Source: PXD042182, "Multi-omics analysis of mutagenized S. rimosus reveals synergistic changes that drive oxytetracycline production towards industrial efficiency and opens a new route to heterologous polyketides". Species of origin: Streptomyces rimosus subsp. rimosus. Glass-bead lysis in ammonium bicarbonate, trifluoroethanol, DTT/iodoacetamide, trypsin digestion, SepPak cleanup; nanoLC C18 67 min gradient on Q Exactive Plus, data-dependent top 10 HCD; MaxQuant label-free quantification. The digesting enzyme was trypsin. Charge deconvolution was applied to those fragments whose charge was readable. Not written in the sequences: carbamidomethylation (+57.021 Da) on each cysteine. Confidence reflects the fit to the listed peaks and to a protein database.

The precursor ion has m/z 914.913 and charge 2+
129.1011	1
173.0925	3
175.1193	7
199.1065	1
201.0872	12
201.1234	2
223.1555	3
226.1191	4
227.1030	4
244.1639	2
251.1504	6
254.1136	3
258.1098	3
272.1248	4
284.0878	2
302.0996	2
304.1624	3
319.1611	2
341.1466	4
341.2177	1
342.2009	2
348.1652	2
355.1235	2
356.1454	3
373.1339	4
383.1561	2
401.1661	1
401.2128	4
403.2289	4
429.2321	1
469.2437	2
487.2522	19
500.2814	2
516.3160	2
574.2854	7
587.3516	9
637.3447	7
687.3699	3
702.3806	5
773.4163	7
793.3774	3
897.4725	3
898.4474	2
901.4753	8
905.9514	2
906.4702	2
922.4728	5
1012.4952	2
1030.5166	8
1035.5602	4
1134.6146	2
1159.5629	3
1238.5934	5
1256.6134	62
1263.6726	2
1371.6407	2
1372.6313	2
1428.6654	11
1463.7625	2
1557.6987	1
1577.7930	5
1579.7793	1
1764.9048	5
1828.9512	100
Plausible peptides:
#1 EAAEGDPEEQADALVER: 99%
Formula: C74H117N21O33 | Calculated monoisotopic mass: 1827.8123 Da | Explained intensity: 46% | Bonds covered: 15 of 16 | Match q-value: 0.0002 | Protein match: DUF4240 domain-containing protein (SRIMR7_30055, A0ABY3Z8F1) | Protein positions: 15-31 | Observed mass: 1827.811 Da | Order not shown by the fragments: E1-A2
Fragment ions: y1 = 175.12, y2 = 304.16, y3 = 403.23, y4 = 516.32, y5 = 587.35, y6 = 702.38, y7 = 773.42, y8 = 901.48, y9 = 1030.52, y10 = 1159.56, y11 = 1256.61, y12 = 1371.64, y13 = 1428.67, y14 = 1557.70, b2 = 201.09, b3 = 272.12, b4 = 401.17, y11-H2O = 1238.59, b3-H2O = 254.11, b4-H2O = 383.16, a2 = 173.09, internal PE-CO = 199.11, internal PE = 227.10, internal EQ = 258.11, internal EGD-H2O = 284.09, internal EGD = 302.10, internal LVE = 342.20, internal PEE = 356.15, internal AEGD = 373.13